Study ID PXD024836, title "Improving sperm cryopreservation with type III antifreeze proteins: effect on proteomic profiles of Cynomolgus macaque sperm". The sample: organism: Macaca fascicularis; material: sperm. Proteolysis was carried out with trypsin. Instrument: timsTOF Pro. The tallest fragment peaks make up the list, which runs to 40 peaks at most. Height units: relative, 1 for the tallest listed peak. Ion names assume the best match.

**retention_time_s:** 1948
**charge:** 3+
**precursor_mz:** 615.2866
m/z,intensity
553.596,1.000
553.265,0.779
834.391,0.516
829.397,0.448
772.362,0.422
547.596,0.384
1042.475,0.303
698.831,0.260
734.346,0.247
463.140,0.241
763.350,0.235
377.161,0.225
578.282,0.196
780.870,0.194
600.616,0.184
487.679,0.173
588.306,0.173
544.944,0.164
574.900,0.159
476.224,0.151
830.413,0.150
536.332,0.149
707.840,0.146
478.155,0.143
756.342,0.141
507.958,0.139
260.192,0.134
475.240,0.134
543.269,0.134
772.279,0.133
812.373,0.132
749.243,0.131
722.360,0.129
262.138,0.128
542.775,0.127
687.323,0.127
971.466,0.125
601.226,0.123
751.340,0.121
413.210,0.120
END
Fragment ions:
262.14  y2
377.16  y3
553.27  y14+++
553.60  y14+++ 13C
578.28  y10++
698.83  b12++
707.84  y12-H2O++
734.35  b13++
772.36  y13-NH3++
780.87  y13++
829.40  y14++
834.39  y7
971.47  y8
1042.48  y9
Proposed peptides:
#1 GEPQNYLAHTWVADDK, 99%
Theoretical neutral mass: 1842.8537 Da; Precursor error: -8.5 ppm; Explained intensity: 55%; Cleavages seen: 9 of 15; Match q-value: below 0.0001; Order not shown by the fragments: G1-E2, Q4-Y6, T10-V12, D15-K16